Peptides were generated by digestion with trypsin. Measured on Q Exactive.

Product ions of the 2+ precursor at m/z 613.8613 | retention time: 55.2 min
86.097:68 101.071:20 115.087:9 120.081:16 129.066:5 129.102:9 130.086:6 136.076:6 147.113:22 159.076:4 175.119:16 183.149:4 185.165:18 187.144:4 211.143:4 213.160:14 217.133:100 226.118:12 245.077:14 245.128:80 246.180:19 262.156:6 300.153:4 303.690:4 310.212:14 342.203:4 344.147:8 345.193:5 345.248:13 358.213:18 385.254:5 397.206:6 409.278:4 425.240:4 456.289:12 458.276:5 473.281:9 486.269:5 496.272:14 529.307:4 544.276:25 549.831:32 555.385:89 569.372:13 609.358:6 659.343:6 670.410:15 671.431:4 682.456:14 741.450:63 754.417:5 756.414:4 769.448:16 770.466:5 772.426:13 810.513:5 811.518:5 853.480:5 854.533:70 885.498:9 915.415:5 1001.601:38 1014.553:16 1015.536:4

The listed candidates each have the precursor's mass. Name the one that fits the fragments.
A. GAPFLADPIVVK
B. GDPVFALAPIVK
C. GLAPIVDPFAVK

Pick A, GAPFLADPIVVK.

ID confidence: 0.99
Ions assigned:
86.10: imm. L/I
101.07: a2
120.08: imm. F
129.07: b2
129.10: y1-H2O
130.09: y1-NH3
147.11: y1
183.15: int. PI-CO
185.17: int. IV-CO
211.14: int. PI
213.16: int. IV
217.13: int. PF-CO
226.12: b3
245.13: int. PF
246.18: y2
300.15: int. LAD
310.21: int. PIV
345.25: y3
358.21: int. PFL
397.21: int. LADP
409.28: int. PIVV
425.24: int. DPIV
458.28: a5
486.27: b5
544.28: int. PFLAD
549.83: y10^2+
555.39: y5
670.41: y6
741.45: y7
854.53: y8
1001.60: y9